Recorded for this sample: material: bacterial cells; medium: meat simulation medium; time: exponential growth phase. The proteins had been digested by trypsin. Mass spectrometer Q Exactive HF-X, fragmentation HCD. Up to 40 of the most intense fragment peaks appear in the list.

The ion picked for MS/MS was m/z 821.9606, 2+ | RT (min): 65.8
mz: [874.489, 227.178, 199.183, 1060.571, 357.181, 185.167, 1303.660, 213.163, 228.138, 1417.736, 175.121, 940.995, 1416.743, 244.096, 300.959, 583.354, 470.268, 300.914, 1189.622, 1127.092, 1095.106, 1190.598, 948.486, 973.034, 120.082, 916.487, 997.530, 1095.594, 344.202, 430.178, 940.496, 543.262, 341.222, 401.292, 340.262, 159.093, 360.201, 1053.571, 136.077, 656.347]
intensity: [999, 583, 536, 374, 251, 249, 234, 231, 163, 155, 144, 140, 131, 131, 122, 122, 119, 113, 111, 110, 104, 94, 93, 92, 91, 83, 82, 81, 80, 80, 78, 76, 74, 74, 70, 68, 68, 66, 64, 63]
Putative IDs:
#1 IIINEWPFNDILR, probability 99%
Mods: none | Formula: C78H119N19O20 | Error: +11.4 ppm | Matched intensity: 69% | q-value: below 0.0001 | Protein match: Ribosomal RNA small subunit methyltransferase H (rsmH, A0AB35FYY2) | Protein's organism: Leuconostoc gelidum | Observed mass: 1641.907 Da | Residues the ladder does not order: P7-D10
Assignments: imm(F) (120.082) | imm(W) (159.093) | y1 (175.121) | a2 (199.183) | b2 (227.178) | int IN (228.138) | int NE (244.096) | b3 (340.262) | int IIN (341.222) | int INE (357.181) | y3 (401.292) | int NEW (430.178) | int IINE (470.268) | int INEW (543.262) | b5 (583.354) | y7 (874.489) | y8 (1060.571) | y9 (1189.622) | y10 (1303.660) | y11 (1416.743) | y11 iso1 (1417.736)